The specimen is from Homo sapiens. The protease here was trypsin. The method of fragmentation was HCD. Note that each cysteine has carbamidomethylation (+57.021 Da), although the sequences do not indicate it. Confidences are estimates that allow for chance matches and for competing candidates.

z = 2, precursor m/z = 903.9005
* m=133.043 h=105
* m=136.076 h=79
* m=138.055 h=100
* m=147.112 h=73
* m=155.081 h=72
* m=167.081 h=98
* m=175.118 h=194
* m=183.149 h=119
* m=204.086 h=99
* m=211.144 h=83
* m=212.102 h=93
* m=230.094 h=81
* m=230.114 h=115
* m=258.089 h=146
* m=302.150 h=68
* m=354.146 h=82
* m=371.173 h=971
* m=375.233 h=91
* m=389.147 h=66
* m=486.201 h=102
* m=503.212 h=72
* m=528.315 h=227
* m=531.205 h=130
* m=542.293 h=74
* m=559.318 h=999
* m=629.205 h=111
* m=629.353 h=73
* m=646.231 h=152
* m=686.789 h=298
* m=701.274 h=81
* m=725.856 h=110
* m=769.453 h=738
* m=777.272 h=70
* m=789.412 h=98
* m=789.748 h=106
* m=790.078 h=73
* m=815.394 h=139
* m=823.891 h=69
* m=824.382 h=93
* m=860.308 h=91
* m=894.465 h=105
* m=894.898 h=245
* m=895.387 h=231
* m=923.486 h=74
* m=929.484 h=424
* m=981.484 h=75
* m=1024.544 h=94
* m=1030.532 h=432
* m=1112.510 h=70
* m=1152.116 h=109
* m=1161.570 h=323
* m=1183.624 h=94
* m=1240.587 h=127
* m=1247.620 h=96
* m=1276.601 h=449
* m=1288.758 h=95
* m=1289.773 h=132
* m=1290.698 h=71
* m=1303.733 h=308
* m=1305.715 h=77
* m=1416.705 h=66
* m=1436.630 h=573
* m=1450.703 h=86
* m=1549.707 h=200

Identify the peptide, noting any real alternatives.
CPLCDMTCPLPSSLR
Conf.: 0.99

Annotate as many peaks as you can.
{"133.04": "a1+", "175.12": "y1+", "183.15": "int(PL-CO)", "211.14": "int(PL)", "230.09": "a2+", "258.09": "b2+", "371.17": "b3+", "375.23": "y3+", "389.15": "int(LCD)", "486.20": "int(PLCD)", "503.21": "a4+", "531.21": "b4+", "542.29": "y5-NH3+", "559.32": "y5+", "646.23": "b5+", "769.45": "y7+", "777.27": "b6+", "823.89": "y14++", "860.31": "b7-H2O+", "894.90": "parent-H2O++", "895.39": "parent-NH3++", "929.48": "y8+", "1030.53": "y9+", "1161.57": "y10+", "1276.60": "y11+", "1436.63": "y12+", "1549.71": "y13+"}

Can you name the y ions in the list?
y1, y3, y5, y7, y8, y9, y10, y11, y12, y13 and y14.

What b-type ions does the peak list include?
b2, b3, b4, b5 and b6.